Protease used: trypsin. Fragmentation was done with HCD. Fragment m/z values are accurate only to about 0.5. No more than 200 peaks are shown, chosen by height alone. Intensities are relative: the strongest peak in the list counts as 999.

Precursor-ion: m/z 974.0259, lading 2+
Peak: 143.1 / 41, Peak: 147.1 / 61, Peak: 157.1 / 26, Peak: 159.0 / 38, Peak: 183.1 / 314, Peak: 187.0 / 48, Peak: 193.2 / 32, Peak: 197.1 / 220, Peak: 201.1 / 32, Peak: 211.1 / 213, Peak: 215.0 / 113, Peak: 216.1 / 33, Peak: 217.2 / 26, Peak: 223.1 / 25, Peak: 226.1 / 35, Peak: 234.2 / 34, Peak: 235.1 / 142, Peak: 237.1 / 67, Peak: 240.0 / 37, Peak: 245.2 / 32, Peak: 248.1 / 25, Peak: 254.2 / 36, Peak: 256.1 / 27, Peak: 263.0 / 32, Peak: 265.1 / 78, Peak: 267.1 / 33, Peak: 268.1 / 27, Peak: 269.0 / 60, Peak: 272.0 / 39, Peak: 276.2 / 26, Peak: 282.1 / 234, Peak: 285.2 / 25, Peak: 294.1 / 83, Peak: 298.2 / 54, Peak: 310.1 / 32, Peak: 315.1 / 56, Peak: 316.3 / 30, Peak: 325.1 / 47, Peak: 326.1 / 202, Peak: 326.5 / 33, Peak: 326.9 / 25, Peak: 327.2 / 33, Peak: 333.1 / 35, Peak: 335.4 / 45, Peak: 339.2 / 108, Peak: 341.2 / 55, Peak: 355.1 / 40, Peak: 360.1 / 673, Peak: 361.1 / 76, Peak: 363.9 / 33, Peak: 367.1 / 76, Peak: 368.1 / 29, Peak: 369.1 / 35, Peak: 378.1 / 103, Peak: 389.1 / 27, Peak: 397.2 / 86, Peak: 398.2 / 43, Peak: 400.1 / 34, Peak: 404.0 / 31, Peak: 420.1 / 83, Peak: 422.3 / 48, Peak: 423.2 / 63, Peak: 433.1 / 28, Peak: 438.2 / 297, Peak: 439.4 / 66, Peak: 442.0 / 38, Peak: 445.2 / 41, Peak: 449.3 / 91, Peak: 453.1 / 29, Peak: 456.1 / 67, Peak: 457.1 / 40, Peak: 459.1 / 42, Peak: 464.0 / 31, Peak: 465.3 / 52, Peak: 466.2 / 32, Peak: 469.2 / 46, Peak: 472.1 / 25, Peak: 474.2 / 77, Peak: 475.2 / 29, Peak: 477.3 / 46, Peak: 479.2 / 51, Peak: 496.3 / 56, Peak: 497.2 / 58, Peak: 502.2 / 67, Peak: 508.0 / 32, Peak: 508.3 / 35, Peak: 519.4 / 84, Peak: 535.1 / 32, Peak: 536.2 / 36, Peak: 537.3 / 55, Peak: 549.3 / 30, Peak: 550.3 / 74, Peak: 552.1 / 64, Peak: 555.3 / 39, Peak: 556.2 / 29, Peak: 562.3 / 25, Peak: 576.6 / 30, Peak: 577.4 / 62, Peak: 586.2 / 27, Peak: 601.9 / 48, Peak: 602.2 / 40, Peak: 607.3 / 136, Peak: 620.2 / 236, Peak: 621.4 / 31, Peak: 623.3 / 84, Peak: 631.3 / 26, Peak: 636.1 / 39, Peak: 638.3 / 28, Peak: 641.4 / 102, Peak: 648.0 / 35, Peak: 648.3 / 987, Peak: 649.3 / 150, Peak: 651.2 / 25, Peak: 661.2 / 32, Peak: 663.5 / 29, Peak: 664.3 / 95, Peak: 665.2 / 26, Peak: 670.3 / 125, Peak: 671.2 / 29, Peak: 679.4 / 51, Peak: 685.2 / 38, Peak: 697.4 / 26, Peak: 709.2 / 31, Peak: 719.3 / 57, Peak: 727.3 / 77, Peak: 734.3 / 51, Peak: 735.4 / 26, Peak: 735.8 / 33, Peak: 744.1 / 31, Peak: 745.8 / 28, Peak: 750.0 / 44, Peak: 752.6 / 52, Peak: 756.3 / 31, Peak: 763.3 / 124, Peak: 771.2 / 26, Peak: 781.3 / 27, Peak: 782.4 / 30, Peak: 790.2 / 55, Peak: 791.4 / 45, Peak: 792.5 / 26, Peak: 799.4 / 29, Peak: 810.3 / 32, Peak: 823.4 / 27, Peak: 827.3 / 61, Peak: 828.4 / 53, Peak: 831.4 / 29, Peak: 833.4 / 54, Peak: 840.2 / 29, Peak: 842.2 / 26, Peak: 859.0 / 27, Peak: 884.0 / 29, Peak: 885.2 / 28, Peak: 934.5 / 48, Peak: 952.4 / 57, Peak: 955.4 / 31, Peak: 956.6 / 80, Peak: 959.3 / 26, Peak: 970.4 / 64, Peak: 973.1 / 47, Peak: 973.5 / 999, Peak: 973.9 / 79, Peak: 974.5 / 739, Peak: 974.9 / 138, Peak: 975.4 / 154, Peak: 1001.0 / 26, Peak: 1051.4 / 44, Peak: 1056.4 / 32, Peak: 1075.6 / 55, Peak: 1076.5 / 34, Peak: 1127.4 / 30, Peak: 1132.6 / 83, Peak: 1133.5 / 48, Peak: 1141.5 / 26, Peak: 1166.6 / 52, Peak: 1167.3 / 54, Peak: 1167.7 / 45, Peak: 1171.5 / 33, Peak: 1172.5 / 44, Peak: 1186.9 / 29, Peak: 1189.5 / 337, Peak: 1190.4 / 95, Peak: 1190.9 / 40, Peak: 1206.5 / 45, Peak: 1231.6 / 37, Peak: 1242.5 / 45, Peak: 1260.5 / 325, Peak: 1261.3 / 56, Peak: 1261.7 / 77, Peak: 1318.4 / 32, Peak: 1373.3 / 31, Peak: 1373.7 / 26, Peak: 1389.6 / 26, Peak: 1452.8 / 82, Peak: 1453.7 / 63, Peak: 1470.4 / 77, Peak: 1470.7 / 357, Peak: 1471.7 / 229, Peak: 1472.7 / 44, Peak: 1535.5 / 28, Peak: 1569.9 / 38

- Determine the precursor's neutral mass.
  The neutral mass is 1946.037 Da, from (m/z − 1.00728) × 2.

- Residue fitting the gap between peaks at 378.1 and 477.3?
  The step is 99.2; valine (V) has residue mass 99.1 and matches it.

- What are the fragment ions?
  147.1 y1 +K, 248.1 y2 +T, 420.1 y4 +DG, 620.2 y6 +TV, 719.3 y7 +V, 1075.6 y11, 1132.6 y12 +G, 1189.5 y13 +G, 1260.5 y14 +A, 1373.7 y15 +I, 1470.7 y16 +P, 215.0 b2 +IT, 378.1 b3 +Y, 477.3 b4 +V, 602.2 y6-H2O, 1171.5 y13-H2O, 1242.5 y14-H2O, 197.1 b2-H2O, 360.1 b3-H2O, 459.1 b4-H2O, 670.3 b6-NH3, 955.4 b10-H2O, 187.0 a2, 449.3 a4, 361.1 b3-H2O 13C, 621.4 y6 13C, 671.2 b6-NH3 13C, 1076.5 y11 13C, 1133.5 y12 13C, 1190.4 y13 13C, 1471.7 y16 13C

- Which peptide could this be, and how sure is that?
  ITYVPIAGGTPSAVTVDGTK
Reliability: firm

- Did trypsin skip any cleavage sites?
  No, none.

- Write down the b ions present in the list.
  b2, b3 and b4.

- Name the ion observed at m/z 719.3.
  m/z 719.3 is due to y7, that is, the last 7 residues (VTVDGTK), charge 1+.

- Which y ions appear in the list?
  y1, y2, y4, y6, y7, y11, y12, y13, y14, y15 and y16.